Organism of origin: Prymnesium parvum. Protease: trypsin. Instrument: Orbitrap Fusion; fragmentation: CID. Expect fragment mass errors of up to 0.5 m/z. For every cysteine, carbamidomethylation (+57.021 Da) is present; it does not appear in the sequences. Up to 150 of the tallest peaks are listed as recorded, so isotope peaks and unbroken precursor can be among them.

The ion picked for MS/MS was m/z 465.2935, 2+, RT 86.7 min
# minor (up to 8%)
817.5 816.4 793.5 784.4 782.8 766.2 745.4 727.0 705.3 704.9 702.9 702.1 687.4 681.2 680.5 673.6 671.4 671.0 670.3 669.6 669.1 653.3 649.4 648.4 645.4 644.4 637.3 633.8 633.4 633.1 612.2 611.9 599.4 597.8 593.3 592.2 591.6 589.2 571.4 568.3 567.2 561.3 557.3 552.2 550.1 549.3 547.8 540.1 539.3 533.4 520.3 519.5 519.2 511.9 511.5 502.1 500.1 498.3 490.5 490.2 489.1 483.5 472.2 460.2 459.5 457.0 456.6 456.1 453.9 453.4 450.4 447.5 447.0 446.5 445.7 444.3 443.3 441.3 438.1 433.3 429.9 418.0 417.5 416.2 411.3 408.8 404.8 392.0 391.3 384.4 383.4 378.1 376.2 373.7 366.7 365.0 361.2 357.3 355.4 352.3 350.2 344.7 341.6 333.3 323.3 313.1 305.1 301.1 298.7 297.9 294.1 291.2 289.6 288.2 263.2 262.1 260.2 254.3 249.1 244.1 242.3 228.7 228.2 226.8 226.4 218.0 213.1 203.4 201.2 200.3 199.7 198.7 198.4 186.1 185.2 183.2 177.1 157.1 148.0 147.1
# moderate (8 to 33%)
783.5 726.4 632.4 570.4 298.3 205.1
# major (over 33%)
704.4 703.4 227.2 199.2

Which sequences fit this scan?
LLAIQMLK
Confidence: 99%

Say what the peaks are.
y1	147.1
a2	199.2
b2	227.2
y2	260.2
b3	298.3
y3	391.3
y7^2	408.8
b4	411.3
y4	519.2
y5	632.4
y6	703.4
y6 iso1	704.4
b7	783.5
b7 iso1	784.4
y7	816.4

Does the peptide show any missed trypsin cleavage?
The peptide contains none.